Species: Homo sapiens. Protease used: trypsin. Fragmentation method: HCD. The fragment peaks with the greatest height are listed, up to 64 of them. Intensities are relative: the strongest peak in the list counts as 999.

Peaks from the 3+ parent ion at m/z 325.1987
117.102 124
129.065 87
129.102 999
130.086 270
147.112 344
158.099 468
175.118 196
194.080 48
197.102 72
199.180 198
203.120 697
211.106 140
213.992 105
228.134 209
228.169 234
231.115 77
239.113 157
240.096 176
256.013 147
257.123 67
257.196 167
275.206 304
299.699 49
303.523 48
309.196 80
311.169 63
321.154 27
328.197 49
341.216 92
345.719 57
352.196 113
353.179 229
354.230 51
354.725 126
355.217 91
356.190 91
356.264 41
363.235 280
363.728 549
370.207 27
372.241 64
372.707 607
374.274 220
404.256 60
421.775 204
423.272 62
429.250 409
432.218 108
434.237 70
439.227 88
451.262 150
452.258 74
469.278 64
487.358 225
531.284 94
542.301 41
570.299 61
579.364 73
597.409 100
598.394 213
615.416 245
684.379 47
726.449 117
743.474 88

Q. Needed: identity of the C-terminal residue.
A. Lysine, written K.

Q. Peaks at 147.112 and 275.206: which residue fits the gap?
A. The match is lysine (K): gap 128.094, residue mass 128.095.

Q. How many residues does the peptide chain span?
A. Length: 8 residues.

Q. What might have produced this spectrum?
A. {"MVQQLVKK": "99%"}

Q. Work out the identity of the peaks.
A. {"y1-H2O": 129.102, "y1-NH3": 130.086, "y1": 147.112, "a2": 203.120, "b2": 231.115, "y2-H2O": 257.196, "y2": 275.206, "y5-NH3(2+)": 299.699, "internal-QLV": 341.216, "internal-VQQ": 356.190, "y3-H2O": 356.264, "y6-NH3(2+)": 363.728, "internal-QQL": 370.207, "y6(2+)": 372.241, "y3": 374.274, "y7(2+)": 421.775, "internal-VQQL": 469.278, "y4": 487.358, "y5-NH3": 598.394, "y5": 615.416, "y6-NH3": 726.449, "y6": 743.474}

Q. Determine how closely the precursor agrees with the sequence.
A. That is an error of -4.9 ppm, since the calculated m/z is 325.2003.

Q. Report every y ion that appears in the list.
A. y1, y2, y3, y4, y5, y6 and y7.

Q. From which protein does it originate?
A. Sterile alpha motif domain-containing protein 3 (SAMD3, Q8N6K7), residues 42 to 49.

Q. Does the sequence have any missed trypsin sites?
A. Yes: after K7 (1 in all).